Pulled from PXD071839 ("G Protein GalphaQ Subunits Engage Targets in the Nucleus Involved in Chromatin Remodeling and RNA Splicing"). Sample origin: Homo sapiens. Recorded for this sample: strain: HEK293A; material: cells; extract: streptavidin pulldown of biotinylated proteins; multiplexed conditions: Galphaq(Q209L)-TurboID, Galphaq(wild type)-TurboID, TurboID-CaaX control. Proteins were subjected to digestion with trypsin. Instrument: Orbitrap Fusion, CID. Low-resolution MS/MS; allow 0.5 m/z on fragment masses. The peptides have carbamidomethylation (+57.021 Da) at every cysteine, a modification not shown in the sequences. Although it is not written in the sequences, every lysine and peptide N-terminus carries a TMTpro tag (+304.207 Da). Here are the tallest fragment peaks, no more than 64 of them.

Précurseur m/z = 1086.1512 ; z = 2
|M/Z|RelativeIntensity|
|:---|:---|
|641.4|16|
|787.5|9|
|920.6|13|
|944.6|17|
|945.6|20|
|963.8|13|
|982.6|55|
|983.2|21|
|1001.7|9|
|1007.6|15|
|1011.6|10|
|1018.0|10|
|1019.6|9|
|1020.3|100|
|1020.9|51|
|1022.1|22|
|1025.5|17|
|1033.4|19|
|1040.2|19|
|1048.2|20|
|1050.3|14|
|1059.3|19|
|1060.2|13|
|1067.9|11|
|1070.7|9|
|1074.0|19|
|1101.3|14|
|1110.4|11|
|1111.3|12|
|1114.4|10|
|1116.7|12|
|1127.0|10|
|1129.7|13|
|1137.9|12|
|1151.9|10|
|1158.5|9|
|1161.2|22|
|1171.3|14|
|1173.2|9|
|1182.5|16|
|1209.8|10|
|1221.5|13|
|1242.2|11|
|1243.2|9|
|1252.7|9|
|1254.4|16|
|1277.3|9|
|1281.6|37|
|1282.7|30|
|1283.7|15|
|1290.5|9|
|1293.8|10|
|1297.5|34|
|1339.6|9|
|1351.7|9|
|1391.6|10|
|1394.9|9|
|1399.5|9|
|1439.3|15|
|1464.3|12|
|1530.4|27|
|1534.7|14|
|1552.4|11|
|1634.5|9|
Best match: LQLQYTLQELVSK - 0.65 or AFAGTETEKALRLR - 0.05
The evidence is split between these peptides.
Explained peaks (best match):
y6: 1007.6
b4: 787.5
b10: 1534.7
b3-H2O: 641.4